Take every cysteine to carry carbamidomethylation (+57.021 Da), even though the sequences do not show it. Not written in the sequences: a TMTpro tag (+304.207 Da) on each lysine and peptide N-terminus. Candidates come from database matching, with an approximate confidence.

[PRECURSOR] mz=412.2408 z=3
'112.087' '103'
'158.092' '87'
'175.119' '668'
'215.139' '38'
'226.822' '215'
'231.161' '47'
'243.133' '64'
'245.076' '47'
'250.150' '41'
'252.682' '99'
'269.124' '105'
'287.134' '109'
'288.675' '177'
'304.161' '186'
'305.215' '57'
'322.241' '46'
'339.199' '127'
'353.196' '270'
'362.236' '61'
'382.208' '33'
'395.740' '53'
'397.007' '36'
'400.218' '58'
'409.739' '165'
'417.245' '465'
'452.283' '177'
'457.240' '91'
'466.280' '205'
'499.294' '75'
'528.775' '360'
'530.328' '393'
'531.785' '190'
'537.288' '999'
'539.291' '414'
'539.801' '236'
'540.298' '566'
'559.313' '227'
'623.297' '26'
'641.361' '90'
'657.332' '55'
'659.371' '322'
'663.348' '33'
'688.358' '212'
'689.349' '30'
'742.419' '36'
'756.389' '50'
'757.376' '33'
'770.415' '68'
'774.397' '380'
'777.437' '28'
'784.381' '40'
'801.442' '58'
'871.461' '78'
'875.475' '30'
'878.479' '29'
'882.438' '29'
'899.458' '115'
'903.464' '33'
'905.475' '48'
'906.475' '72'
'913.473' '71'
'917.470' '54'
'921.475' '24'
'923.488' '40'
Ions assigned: Imm-R-17 112.087, y1-17 158.092, y1 175.119, internal EL-28 215.139, b1^2 231.161, internal EL 243.133, internal DE 245.076, y2-17 287.134, b2^2 288.675, y2 304.161, cleaved tag 305.215, b3^2 353.196, y3-17 400.218, b4^2 409.739, y3 417.245, b5^2 466.280, y4 530.328, b2-17 559.313, y5-18 641.361, y5 659.371, b3-17 688.358, y6-18 756.389, y6-17 757.376, y6 774.397, b4-17 801.442
Proposed peptides:
1) RDELLER (99%)
Theoretical neutral mass: 1233.7002 Da
Cleavages seen: 6 of 6
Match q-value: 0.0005
Precursor neutral mass: 1233.701 Da

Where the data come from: The enzyme used for digestion was trypsin. The peptides were measured on Orbitrap Fusion Lumos.